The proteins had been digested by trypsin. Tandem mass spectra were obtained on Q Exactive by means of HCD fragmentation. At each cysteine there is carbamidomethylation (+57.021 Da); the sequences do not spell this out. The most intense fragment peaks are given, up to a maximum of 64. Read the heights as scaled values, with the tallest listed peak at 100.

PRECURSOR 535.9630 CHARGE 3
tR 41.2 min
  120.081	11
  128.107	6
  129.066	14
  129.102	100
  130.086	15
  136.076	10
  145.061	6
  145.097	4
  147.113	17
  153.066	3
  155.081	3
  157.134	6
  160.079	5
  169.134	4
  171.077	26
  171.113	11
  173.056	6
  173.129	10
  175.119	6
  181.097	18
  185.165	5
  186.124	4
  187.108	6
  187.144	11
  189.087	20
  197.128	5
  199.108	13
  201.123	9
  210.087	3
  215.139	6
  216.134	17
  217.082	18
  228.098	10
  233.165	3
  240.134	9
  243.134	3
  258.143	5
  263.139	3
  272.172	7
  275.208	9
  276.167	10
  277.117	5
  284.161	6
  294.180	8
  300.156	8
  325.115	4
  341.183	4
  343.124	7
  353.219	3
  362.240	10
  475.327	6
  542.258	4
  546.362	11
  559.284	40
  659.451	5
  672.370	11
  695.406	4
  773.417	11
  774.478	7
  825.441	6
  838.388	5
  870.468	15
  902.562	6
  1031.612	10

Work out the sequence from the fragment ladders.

Given a precursor m/z of 535.9630 and a charge of 3+, the neutral mass equals 1604.867 Da.

Series: y; read from: C-terminus; start: water plus a proton (19.018):
y1 147.113: +128.095 = K
y2 275.208: +128.095 = K
y3 362.240: +87.032 = S
y4 475.327: +113.087 = L/I
y5 546.362: +71.035 = A
y6 659.451: +113.089 = L/I
y7 774.478: +115.027 = D
y8 902.562: +128.084 = K
y9 1031.612: +129.050 = E
Subtracting the last y ion from MH+: 574.26 = a gap, not read here

Putting the steps together: {574.26}EKDLALSKK. This is not a full sequence. Each L may be isoleucine.

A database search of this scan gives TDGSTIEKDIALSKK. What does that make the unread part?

Gap 574.26 -> TDGSTI (574.260)
Peptide mass: 1604.862 Da (calculated).

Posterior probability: 99%
Assignments: 129.102 -> y1-H2O | 130.086 -> y1-NH3 | 147.113 -> y1 | 189.087 -> a2 | 217.082 -> b2 | 275.208 -> y2 | 300.156 -> DIA internal | 343.124 -> b4-H2O | 362.240 -> y3 | 475.327 -> y4 | 546.362 -> y5 | 659.451 -> y6 | 695.406 -> y13++ | 774.478 -> y7 | 902.562 -> y8 | 1031.612 -> y9